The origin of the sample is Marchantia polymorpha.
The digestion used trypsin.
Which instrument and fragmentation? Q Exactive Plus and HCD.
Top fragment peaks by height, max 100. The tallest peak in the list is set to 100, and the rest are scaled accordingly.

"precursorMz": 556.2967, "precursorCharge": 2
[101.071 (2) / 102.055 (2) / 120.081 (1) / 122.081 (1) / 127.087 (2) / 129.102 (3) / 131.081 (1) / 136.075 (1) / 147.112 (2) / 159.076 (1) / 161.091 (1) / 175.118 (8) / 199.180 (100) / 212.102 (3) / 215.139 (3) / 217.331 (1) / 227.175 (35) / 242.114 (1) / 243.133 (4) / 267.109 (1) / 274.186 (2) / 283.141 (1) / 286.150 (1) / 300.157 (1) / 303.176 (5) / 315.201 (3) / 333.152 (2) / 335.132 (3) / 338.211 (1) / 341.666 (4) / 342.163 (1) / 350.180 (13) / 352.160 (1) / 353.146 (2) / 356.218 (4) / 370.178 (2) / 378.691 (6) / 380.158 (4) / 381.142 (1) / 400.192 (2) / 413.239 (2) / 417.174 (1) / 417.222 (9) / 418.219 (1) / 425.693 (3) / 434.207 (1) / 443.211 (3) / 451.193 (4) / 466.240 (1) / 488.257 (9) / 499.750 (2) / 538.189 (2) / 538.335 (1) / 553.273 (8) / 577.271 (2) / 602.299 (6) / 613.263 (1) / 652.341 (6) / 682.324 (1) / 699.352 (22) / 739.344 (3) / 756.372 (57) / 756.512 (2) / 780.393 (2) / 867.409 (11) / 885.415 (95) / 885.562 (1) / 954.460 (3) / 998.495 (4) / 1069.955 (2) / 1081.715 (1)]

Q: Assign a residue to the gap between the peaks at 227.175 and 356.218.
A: The step is 129.043; glutamate (E) has residue mass 129.043 and matches it.

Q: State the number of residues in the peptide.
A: Number of residues: 10.

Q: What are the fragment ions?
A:
mz,ion
175.118,y1+
303.176,y2+
417.222,y3+
488.257,y4+
602.299,y5+
699.352,y6+
350.180,y6++
756.372,y7+
378.691,y7++
885.415,y8+
443.211,y8++
998.495,y9+
499.750,y9++
227.175,b2+
356.218,b3+
413.239,b4+
286.150,y2-NH3+
400.192,y3-NH3+
682.324,y6-NH3+
341.666,y6-NH3++
739.344,y7-NH3+
370.178,y7-NH3++
867.409,y8-H2O+
434.207,y8-H2O++
199.180,a2+
212.102,int. PN
215.139,int. IE-CO
243.133,int. IE
283.141,int. PNA
300.157,int. IEG
101.071,immonium Q
102.055,immonium E

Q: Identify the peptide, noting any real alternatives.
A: LIEGPNANQR (confidence 0.99)

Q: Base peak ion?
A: You are looking at a2+ at m/z 199.180, which corresponds to the first 2 residues (LI), charge 1+, minus CO.

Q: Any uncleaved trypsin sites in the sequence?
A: No missed sites.